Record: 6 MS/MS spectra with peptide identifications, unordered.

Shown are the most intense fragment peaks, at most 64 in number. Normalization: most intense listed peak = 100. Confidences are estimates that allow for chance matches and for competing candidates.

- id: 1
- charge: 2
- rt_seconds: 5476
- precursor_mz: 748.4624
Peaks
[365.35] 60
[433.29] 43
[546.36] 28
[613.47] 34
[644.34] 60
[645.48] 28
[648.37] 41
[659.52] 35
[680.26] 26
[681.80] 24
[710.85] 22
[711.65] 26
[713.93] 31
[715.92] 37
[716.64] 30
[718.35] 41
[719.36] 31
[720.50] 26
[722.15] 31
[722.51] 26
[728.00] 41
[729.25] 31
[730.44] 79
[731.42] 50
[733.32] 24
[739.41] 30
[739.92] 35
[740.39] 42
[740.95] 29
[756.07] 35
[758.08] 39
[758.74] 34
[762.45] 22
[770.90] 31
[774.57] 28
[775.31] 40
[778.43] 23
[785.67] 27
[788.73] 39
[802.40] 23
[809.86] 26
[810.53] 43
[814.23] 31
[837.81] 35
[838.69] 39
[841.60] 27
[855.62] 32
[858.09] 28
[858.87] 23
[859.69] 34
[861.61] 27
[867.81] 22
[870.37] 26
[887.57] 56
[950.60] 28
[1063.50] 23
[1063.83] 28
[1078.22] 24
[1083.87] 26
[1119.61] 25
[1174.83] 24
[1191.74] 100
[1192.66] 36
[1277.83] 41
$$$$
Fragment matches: 433.29: b1 | 546.36: b2 | 659.52: b3 | 722.51: y4 | 739.92: p-H2O²⁺ | 774.57: b4 | 837.81: y5 | 887.57: b5 | 950.60: y6 | 1063.83: y7
Peptide call: [+304.2054]-QLIDITGK[+304.2054]
Confidence in the match: 90%
Next best: none found
PTMs: an iTRAQ 8-plex tag on the N-terminus and an iTRAQ 8-plex tag on K8
Cleavages seen: 5 of 7
Species: Rattus norvegicus
Observed mass: 1494.910 Da

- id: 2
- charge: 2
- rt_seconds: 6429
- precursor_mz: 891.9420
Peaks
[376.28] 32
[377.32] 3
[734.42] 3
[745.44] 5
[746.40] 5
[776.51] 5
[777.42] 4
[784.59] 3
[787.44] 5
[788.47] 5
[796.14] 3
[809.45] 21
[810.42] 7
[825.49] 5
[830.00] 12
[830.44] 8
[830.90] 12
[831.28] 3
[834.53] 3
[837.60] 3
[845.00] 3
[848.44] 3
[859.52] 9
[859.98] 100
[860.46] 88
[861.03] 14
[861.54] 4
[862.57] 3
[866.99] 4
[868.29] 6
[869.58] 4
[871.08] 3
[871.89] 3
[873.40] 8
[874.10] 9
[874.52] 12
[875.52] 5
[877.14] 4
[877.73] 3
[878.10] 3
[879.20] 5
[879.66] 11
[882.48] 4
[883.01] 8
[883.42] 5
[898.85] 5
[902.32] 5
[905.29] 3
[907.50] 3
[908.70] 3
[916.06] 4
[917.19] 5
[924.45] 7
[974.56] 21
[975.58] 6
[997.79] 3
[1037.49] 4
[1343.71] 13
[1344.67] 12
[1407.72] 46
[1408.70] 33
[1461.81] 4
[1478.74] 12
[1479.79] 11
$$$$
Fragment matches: 376.28: b1 | 377.32: b1 isotope | 746.40: b4 | 809.45: y7 | 810.42: y7 isotope | 859.52: b5 | 883.01: p-H2O²⁺ | 907.50: y8-NH3 | 924.45: y8 | 974.56: b6 | 975.58: b6 isotope | 1037.49: y9 | 1407.72: y12 | 1408.70: y12 isotope | 1461.81: b11
Peptide call: [+304.2054]-APSWIDTGLSEM[+15.9949]R
Confidence in the match: 90%
Next best: none found
PTMs: an iTRAQ 8-plex tag on the N-terminus and oxidation on M12
Cleavages seen: 5 of 12
Species: Rattus norvegicus
Observed mass: 1781.869 Da

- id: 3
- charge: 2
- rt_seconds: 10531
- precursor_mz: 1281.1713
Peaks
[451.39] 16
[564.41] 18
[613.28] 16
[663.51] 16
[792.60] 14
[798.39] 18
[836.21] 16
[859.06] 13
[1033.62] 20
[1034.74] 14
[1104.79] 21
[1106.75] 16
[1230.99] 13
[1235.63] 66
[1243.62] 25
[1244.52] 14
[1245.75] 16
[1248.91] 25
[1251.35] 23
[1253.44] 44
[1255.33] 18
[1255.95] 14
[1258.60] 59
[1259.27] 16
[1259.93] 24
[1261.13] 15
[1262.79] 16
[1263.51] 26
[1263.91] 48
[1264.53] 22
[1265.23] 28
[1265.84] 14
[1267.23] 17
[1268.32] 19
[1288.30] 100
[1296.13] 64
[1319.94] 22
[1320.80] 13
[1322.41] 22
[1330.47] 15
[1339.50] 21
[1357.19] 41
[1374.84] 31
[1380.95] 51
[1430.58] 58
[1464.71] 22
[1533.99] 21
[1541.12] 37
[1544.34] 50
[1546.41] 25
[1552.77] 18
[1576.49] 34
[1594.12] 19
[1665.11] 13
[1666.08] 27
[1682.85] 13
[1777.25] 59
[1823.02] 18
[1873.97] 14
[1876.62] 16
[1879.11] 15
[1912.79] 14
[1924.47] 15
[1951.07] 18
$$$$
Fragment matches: 451.39: y1 | 564.41: y2 | 613.28: b6 | 663.51: y3 | 792.60: y4 | 798.39: b9 | 1033.62: y6 | 1034.74: y6 isotope | 1104.79: y7 | 1319.94: y9 | 1320.80: y9 isotope | 1339.50: b14-NH3 | 1533.99: y11 | 1665.11: y12
Peptide call: [+42.0106]-AEEGIAAGGVMDVNTALQEVLK[+304.2054]
Confidence in the match: 90%
Next best: none found
PTMs: acetylation on the N-terminus and an iTRAQ 8-plex tag on K22
Cleavages seen: 11 of 21
Observed mass: 2560.328 Da

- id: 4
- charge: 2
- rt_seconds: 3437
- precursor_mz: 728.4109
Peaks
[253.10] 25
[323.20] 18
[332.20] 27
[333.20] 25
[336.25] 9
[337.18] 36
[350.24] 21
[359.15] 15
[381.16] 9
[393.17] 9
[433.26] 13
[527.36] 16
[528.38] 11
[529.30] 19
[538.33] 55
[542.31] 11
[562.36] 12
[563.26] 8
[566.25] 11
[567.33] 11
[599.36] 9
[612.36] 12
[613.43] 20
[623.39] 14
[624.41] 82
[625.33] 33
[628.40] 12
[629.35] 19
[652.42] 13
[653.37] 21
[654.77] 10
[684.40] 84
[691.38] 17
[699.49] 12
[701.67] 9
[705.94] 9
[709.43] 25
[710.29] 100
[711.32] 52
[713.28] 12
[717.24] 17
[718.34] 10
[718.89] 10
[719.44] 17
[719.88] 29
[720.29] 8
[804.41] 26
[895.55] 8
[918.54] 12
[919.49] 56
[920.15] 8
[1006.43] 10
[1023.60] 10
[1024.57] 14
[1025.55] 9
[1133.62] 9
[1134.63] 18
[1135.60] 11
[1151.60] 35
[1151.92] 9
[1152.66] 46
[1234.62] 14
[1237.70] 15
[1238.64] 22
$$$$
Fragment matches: 433.26: b1 | 538.33: y2 | 562.36: b2 | 652.42: y3 | 691.38: b3 | 719.44: p-H2O²⁺ | 804.41: b4 | 918.54: b5 | 1023.60: y6
Peptide call: [+304.2054]-QEELNSK[+304.2054]
Confidence in the match: 90%
Next best: none found
PTMs: an iTRAQ 8-plex tag on the N-terminus and an iTRAQ 8-plex tag on K7
Cleavages seen: 5 of 6
Species: Rattus norvegicus
Observed mass: 1454.807 Da

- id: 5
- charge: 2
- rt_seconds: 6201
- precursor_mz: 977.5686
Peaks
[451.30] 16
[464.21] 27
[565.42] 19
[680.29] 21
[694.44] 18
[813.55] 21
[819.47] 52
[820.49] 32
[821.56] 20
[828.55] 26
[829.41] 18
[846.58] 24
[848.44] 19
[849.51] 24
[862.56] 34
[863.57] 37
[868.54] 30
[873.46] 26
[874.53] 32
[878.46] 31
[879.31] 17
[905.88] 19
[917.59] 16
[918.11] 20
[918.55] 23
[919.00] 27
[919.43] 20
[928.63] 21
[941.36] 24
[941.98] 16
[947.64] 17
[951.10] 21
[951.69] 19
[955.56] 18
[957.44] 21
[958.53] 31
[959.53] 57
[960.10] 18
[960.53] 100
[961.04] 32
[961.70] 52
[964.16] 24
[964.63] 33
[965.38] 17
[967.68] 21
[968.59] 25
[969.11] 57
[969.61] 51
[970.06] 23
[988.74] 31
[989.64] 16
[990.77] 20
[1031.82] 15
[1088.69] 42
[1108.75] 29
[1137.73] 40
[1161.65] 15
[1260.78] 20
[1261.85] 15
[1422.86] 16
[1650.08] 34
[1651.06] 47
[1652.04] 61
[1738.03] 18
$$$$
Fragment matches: 451.30: y1 | 565.42: y2 | 694.44: y3 | 828.55: b6-H2O | 829.41: b6-H2O isotope | 846.58: b6 | 947.64: b7 | 968.59: p-H2O²⁺ | 1108.75: y7 | 1161.65: b9 | 1260.78: b10 | 1261.85: b10 isotope | 1422.86: y10
Peptide call: [+304.2054]-AGVNTVTTLVENK[+304.2054]
Confidence in the match: 90%
Next best: none found
PTMs: an iTRAQ 8-plex tag on the N-terminus and an iTRAQ 8-plex tag on K13
Cleavages seen: 7 of 12
Observed mass: 1953.123 Da

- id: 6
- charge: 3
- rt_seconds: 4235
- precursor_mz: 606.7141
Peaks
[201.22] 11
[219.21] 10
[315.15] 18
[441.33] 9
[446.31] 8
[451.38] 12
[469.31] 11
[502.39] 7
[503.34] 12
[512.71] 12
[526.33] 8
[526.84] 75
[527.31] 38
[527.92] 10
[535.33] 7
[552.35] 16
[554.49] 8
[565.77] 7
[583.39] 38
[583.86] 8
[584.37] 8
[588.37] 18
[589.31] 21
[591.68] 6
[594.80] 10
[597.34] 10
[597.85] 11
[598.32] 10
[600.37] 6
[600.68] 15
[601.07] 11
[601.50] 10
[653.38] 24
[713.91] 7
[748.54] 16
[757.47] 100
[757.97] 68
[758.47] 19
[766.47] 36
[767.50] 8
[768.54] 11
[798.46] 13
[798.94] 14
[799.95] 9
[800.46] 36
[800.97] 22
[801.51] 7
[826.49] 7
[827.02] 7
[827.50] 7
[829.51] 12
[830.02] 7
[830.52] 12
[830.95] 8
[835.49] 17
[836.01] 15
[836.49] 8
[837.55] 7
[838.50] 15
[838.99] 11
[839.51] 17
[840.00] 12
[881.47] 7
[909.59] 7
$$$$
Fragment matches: 441.33: y5²⁺ | 451.38: y1 | 469.31: b3²⁺ | 526.84: b4²⁺ | 535.33: y2-NH3 | 552.35: y2 | 583.39: b5²⁺ | 601.07: p-H2O³⁺ | 653.38: y3 | 713.91: y7²⁺ | 766.47: y4 | 767.50: y4 isotope | 881.47: y5 | 909.59: a3
Peptide call: [+304.2054]-SLK[+304.2054]DITTK[+304.2054]
Confidence in the match: 99%
Next best: none found
PTMs: an iTRAQ 8-plex tag on the N-terminus, an iTRAQ 8-plex tag on K3 and an iTRAQ 8-plex tag on K8
Cleavages seen: 6 of 7
Observed mass: 1817.120 Da

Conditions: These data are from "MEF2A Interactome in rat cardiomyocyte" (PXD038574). The sample was taken from Rattus norvegicus. Anti-Flag magnetic bead IP, acidic elution, trypsin digestion, iTRAQ 6-plex labelling, pooled, C18 desalting and high-pH reversed-phase fractionation; nano-LC C18 on Orbitrap Fusion with SPS-MS3 quantification. Recorded for this sample: strain: Sprague Dawley; material: primary neonatal cardiomyocytes; treatment: anti-Flag immunoprecipitation; medium: DMEM/F12 with 10% fetal bovine serum; mixed conditions: 3 Flag-MEF2A transfected and 3 non-transfected control IPs. The peptides result from digestion with trypsin. Setup: Orbitrap Fusion, CID. Fragment masses are of low resolution, good to about 0.5 m/z.